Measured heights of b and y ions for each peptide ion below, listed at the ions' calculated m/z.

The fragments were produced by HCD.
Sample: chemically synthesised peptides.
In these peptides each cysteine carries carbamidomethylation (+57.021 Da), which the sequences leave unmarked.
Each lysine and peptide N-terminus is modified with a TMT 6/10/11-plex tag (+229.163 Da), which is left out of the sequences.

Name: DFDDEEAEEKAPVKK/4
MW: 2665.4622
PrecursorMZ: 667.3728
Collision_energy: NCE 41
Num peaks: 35
345.197 639 b1
367.270 80 y2++
376.276 470 y1
453.321 120 y6+++
465.331 719 y4++
492.266 160 b2
496.336 180 y7+++
500.850 300 y5++
539.350 120 y8+++
563.029 260 y9+++
606.043 110 y10+++
607.292 629 b3
649.057 210 y11+++
679.479 110 y6++
687.400 270 y12+++
722.319 999 b4
725.742 60 y13+++
733.534 190 y2
744.000 90 y7++
764.405 60 b14+++
774.765 120 y14+++
808.521 110 y8++
832.602 50 y3
833.896 250 b10++
844.040 120 y9++
851.362 430 b5
869.415 140 b11++
908.561 40 y10++
929.655 509 y4
980.405 370 b6
1000.692 210 y5
1051.442 220 b7
1088.109 40 y13++
1180.484 180 b8
1309.527 120 b9

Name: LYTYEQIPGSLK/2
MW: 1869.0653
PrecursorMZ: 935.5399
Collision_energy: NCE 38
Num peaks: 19
343.254 350 b1
376.276 270 y1
489.360 90 y2
506.318 240 b2
576.392 60 y3
607.365 200 b3
633.413 60 y4
730.466 999 y5
770.429 120 b4
843.550 90 y6
899.471 260 b5
971.609 30 y7
1027.530 400 b6
1100.651 40 y8
1140.614 140 b7
1263.715 30 y9
1364.762 20 y10
1381.720 10 b10
1527.826 20 y11

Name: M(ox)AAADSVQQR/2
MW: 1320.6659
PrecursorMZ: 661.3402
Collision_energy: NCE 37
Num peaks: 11
175.119 357 y1
303.178 71 y2
377.206 143 b1
617.337 999 y5
705.344 143 b5
732.363 71 y6
792.376 71 b6
803.401 143 y7
874.438 214 y8
891.444 71 b7
945.475 428 y9

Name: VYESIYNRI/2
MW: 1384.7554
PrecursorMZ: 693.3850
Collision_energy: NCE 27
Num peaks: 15
288.203 80 y2
329.239 759 b1
402.246 50 y3
492.302 140 b2
565.309 100 y4
621.345 460 b3
627.838 999 b8++
678.393 130 y5
708.377 190 b4
765.425 360 y6
821.461 410 b5
894.468 100 y7
984.524 150 b6
1057.531 500 y8
1098.567 90 b7

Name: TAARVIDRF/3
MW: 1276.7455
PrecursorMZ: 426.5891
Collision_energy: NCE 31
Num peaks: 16
166.086 80 y1
275.653 20 y4++
315.200 310 b4++
322.187 420 y2
331.218 110 b1
364.734 50 b5++
402.255 400 b2
403.238 140 y6++
421.276 120 b6++
437.214 260 y3
473.292 310 b3
474.275 80 y8++
478.790 999 b7++
550.298 500 y4
556.841 30 b8++
649.367 390 y5

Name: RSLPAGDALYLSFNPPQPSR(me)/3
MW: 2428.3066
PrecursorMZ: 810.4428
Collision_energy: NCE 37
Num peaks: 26
189.135 290 y1
299.669 120 y5++
342.224 60 b4++
348.195 390 y6++
373.219 260 y3
386.271 40 b1
463.766 999 b7++
499.285 759 b8++
501.278 60 y4
555.827 839 b9++
586.387 40 b3
598.331 350 y5
637.359 549 b10++
693.901 160 b11++
695.383 989 y6
737.417 150 b12++
809.426 290 y7
810.951 599 b13++
926.526 300 b7
956.495 140 y8
997.563 270 b8
1043.527 350 y9
1110.647 260 b9
1156.611 100 y10
1273.710 100 b10
1319.674 50 y11

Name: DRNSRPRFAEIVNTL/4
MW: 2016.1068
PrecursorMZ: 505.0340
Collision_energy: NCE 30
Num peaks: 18
132.102 160 y1
233.150 120 y2
345.197 100 b1
429.741 10 b5++
468.265 50 y12+++
478.267 20 b6++
486.930 230 b10+++
524.625 280 b11+++
557.648 430 b12+++
558.313 160 y14+++
580.327 20 y10++
595.662 999 b13+++
615.341 100 b3
629.345 120 b14+++
729.892 20 b10++
786.434 40 b11++
835.968 20 b12++
892.990 20 b13++